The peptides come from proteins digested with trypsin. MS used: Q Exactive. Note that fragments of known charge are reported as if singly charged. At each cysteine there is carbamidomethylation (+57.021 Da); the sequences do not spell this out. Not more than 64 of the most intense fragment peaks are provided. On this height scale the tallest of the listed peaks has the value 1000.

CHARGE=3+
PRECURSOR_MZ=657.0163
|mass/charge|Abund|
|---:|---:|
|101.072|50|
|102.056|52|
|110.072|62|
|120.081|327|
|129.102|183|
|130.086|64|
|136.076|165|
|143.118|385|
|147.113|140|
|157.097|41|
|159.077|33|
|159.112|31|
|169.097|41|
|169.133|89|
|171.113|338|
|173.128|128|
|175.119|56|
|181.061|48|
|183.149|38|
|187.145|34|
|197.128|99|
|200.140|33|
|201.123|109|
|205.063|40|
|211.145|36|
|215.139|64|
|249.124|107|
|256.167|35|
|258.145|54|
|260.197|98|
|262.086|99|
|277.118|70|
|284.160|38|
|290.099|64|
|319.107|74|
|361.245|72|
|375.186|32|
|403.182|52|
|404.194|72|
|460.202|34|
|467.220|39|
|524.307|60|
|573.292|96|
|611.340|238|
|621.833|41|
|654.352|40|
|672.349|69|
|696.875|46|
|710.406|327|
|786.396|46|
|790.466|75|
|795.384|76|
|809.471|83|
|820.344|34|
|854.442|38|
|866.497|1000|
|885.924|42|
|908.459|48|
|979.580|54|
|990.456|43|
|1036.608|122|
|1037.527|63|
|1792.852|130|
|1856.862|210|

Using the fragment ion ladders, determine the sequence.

Precursor record: m/z 657.0163 | charge 3+ | neutral mass 1968.027 Da.

y series, C-terminal end first, starting from the mass of water plus a proton (19.018):
y1 147.113: +128.095 = K
y2 260.197: +113.084 = L/I
y3 361.245: +101.048 = T
y4 524.307: +163.062 = Y
y5 611.340: +87.033 = S
y6 710.406: +99.066 = V
y7 809.471: +99.065 = V
y8 866.497: +57.026 = G
y9 979.580: +113.083 = L/I
y10 1036.608: +57.028 = G
What is left from the last y ion to MH+: 932.43 = a stretch that the mass alone does not identify

b ions read from the N-terminal end; the starting point is a proton (1.007):
b2 171.113: +170.106 = maybe A + V, or G + L/I; order not shown
b3 258.145: +87.032 = S
b5 460.202: +202.057 = maybe D + S; order not shown
b6 573.292: +113.090 = L/I
b7 672.349: +99.057 = V
b8 786.396: +114.047 = N
b10 990.456: +204.060 = maybe G + M(+15.99); order not shown

b 786.396 plus y 1036.608 differs from the neutral mass plus two protons by 147.04 = M(+15.99)

Putting the steps together: (170.106 Da)S(202.057 Da)LVNM(+15.99)GLGVVSYTLK. This is not a full sequence. L = Leu or Ile.

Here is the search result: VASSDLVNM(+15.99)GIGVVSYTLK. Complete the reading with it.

170.106 = VA (calculated 170.106)
202.057 = SD (calculated 202.059)
Its calculated mass is 1968.024 Da, and the precursor gives 1968.027.

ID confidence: firm, 99%
Peak identities: 129.102 = y1-H2O; 130.086 = y1-NH3; 136.076 = Y immonium; 143.118 = a2; 147.113 = y1; 157.097 = int. GV; 159.077 = int. AS; 171.113 = b2; 187.145 = int. TL-CO; 197.128 = int. TL-H2O; 205.063 = int. M(+15.99)G; 215.139 = int. TL; 256.167 = int. GVV; 258.145 = b3; 260.197 = y2; 262.086 = int. NM(+15.99); 290.099 = int. SSD; 319.107 = int. NM(+15.99)G; 361.245 = y3; 403.182 = int. SSDL; 460.202 = b5; 524.307 = y4; 573.292 = b6; 611.340 = y5; 654.352 = b7-H2O; 672.349 = b7; 710.406 = y6; 786.396 = b8; 809.471 = y7; 866.497 = y8; 979.580 = y9; 990.456 = b10; 1036.608 = y10